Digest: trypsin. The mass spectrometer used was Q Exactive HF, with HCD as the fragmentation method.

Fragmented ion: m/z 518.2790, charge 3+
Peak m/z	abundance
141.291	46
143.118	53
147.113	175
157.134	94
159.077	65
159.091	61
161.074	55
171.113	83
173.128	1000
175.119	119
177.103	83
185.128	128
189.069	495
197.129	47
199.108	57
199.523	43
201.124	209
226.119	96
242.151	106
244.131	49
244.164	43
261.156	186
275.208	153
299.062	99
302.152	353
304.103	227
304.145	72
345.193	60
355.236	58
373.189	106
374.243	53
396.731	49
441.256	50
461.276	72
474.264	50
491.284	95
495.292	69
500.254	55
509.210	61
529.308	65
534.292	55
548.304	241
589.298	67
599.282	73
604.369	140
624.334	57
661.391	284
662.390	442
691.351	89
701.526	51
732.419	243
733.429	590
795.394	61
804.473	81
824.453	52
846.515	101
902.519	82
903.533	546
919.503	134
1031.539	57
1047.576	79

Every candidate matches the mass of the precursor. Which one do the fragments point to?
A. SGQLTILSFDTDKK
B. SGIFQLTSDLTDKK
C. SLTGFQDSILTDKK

C; SLTGFQDSILTDKK. Match counts for b and y ions: 3 for A, 4 for B and 7 for C.

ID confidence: confident, 99%
Fragment matches: y1 147.113, a2 173.128, b2 201.124, y2 275.208, y4 491.284, y5 604.369, y8 919.503, y9 1047.576
Another precursor seems to contribute: MGLALSSLNK (2+, m/z 517.29): b2 189.069, y2 261.156, b3 302.152, b4 373.189, y3 374.243, y4 461.276, y5 548.304, y6 661.391